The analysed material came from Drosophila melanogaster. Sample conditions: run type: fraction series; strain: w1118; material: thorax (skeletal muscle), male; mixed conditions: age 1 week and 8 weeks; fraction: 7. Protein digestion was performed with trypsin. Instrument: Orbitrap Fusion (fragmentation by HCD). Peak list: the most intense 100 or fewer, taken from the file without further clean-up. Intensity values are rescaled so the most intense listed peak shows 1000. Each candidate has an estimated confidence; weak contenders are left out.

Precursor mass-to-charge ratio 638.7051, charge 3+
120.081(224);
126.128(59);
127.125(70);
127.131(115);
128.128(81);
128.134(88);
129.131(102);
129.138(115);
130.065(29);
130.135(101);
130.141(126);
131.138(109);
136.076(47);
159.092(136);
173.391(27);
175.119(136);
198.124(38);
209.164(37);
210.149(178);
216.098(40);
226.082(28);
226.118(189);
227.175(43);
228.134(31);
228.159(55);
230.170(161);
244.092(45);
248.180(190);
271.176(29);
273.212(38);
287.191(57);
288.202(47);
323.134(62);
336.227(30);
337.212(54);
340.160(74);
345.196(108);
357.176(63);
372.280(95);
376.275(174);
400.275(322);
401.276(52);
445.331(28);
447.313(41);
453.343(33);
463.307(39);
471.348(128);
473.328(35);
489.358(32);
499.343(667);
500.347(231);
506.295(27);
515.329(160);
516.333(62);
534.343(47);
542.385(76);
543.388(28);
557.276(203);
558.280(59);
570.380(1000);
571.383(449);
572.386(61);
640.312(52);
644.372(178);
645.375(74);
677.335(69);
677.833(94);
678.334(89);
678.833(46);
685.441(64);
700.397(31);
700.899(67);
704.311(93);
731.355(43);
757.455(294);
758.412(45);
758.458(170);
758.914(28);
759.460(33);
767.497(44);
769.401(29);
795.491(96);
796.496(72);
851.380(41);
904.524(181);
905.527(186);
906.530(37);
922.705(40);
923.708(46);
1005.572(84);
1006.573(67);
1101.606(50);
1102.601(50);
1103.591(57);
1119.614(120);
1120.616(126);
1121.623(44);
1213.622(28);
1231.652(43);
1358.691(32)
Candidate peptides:
1. [+229.1629]-GLVAPQNTFLENIIR	99%
Mods: a TMT 6/10/11-plex tag on the N-terminus; Calculated monoisotopic mass: 1913.0937 Da; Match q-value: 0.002
What each peak is: 570.38 b4, 499.34 b3, 571.38 b4 iso1, 400.28 b2, 757.46 y6, 500.35 b3 iso1, 120.08 imm. F, 226.12 int. PQ, 905.53 y7 iso1, 904.52 y7, 644.37 y5, 758.46 y6 iso1, 230.17 tag ion, 515.33 y4, 175.12 y1, 471.35 a3, 1120.62 y9 iso1, 130.14 reporter, 1119.61 y9, 129.14 reporter, 127.13 reporter, 131.14 reporter, 129.13 reporter, 130.14 reporter, 795.49 b6, 372.28 a2, 128.13 reporter, 1005.57 y8, 128.13 reporter, 542.39 a4, 645.38 y5 iso1, 340.16 int. PQN, 796.50 b6 iso1, 127.13 reporter, 1006.57 y8 iso1, 357.18 int. LEN, 516.33 y4 iso1, 572.39 b4 iso2, 126.13 reporter, 287.19 b1, 401.28 b2 iso1, 1101.61 y9-18, 1102.60 y9-18 iso1, 288.20 y2, 244.09 int. EN, 1121.62 y9 iso2, 767.50 a6, 227.18 int. II, 216.10 int. NT, 198.12 int. PQ-28, 906.53 y7 iso2, 759.46 y6 iso2, 228.13 int. NI, 271.18 y2-17, 226.08 int. EN-18, 543.39 a4 iso1